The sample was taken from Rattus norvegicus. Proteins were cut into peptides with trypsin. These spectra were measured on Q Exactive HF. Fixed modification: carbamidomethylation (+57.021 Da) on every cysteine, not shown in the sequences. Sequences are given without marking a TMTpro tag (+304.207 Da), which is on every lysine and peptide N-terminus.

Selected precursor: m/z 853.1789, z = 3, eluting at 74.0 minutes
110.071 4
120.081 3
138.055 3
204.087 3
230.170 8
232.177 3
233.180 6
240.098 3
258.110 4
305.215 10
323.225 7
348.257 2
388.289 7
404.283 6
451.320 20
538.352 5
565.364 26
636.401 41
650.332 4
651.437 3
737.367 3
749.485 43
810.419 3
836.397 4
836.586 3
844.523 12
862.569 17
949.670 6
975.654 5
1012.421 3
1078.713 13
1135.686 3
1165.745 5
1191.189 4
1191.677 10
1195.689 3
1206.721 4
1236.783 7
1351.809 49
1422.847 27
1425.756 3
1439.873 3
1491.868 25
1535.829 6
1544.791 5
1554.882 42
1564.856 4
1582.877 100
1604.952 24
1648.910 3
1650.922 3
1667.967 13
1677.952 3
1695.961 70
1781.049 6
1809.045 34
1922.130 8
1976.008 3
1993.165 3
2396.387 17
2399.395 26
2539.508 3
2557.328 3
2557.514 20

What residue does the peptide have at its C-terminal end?
That is lysine (K).

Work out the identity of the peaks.
451.320: y1 +K, 565.364: y2 +N, 636.401: y3 +A, 749.485: y4 +L, 862.569: y5 +I, 975.654: y6 +L, 1135.686: y7 +C, 1206.721: y8 +A, 404.283: b1 +V, 836.586: b2 +K, 949.670: b3 +I, 1078.713: b4 +E, 1165.745: b5 +S, 1236.783: b6 +A, 1351.809: b7 +D, 1422.847: b8 +A, 1582.877: b9 +C, 1695.961: b10 +L, 1809.045: b11 +I, 1922.130: b12 +L, 1993.165: b13 +A, 1564.856: b9-H2O, 1677.952: b10-H2O, 1554.882: a9, 1667.967: a10, 1781.049: a11, 2557.514: p, 258.110: internal ADA, 305.215: tag ion

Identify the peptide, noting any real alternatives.
VKIESADACLILANK [0.99]

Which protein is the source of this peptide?
Calcium-activated potassium channel subunit alpha-1 (Kcnma1, Q62976), residues 480 to 494; it is shared, with other genes numbering 1.